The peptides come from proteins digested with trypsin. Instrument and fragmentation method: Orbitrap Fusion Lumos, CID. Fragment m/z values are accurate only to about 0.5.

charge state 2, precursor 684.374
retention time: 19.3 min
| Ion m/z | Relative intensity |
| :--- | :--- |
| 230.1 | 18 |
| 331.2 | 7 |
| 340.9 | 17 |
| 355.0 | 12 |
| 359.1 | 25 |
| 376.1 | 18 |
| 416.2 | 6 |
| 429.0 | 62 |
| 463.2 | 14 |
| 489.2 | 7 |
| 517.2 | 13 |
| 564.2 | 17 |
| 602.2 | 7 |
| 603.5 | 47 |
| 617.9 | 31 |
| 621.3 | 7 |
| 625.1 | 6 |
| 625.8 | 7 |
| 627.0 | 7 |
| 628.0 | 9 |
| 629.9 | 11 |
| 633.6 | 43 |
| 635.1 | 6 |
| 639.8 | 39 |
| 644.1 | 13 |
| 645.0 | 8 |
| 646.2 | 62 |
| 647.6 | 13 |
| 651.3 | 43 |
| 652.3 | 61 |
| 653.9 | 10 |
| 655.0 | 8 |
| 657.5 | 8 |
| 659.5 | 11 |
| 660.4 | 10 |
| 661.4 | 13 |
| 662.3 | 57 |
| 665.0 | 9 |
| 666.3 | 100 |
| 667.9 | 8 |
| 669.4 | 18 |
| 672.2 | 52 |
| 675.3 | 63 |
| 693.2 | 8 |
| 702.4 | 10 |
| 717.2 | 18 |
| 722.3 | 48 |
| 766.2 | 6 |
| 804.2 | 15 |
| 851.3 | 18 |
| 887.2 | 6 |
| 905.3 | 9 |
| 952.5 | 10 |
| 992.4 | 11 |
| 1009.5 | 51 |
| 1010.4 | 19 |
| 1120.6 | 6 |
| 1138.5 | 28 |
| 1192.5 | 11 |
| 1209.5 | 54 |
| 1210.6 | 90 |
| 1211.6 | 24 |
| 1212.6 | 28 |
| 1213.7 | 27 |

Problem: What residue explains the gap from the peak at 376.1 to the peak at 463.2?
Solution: For a gap of 87.1, the match is serine (S), with residue mass 87.0.

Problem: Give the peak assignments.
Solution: y1 +K(+229.16) (376.1); y2 +S (463.2); y3 +T (564.2); y4 +S (651.3); y5 +A (722.3); y6 +E (851.3); y7 +T (952.5); y8 +G (1009.5); b1 +(+229.16)-E (359.1); b2 +G (416.2); b3 +T (517.2); b4 +E (646.2); b5 +A (717.2); b6 +S (804.2); b7 +T (905.3); b8 +S (992.4); b7-H2O (887.2); a1 (331.2); a3 (489.2); prec-H2O 2+ (675.3); y8 M+1 (1010.4)

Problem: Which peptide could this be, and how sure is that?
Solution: (+229.16)-EGTEASTSK(+229.16) 99%

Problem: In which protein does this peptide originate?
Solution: Histocompatibility (Minor) 13 (HM13, A0A0B8RVT9), residues 362 to 370.

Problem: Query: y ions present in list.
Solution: y1, y2, y3, y4, y5, y6, y7 and y8.

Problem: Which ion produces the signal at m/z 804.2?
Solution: m/z 804.2 is labelled b6, which refers to the first 6 residues (EGTEAS), charge 1+.

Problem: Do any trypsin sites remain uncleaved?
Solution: Zero missed sites.